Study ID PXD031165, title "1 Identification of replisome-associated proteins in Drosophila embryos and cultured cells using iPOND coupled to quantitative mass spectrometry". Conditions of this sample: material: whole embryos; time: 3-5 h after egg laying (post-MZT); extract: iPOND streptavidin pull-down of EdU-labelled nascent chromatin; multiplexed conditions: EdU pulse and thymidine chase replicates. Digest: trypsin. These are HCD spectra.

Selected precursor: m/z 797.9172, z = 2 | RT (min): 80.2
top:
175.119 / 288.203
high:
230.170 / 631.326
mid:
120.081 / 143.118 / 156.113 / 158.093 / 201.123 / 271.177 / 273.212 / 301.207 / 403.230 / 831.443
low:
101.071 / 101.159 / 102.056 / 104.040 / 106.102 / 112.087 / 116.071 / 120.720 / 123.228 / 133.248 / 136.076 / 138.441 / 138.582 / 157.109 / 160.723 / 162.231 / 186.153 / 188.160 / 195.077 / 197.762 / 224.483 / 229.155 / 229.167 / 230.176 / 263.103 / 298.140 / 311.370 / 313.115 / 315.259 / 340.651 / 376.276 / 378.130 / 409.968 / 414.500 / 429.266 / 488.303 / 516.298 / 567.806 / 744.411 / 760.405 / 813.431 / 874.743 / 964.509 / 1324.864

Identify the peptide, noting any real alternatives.
- [TMT6plex]-AQSDLSVFDDIR (high)

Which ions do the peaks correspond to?
175.119: y1 +R
288.203: y2 +I
403.230: y3 +D
964.509: y8
301.207: b1 +[TMT6plex]-A
429.266: b2 +Q
516.298: b3 +S
631.326: b4 +D
744.411: b5 +L
831.443: b6 +S
157.109: y1-H2O
158.093: y1-NH3
271.177: y2-NH3
813.431: b6-H2O
273.212: a1
488.303: a3
201.123: int. LS
263.103: int. FD
378.130: int. FDD
101.071: imm. Q
112.087: imm. R-NH3
120.081: imm. F
230.170: whole tag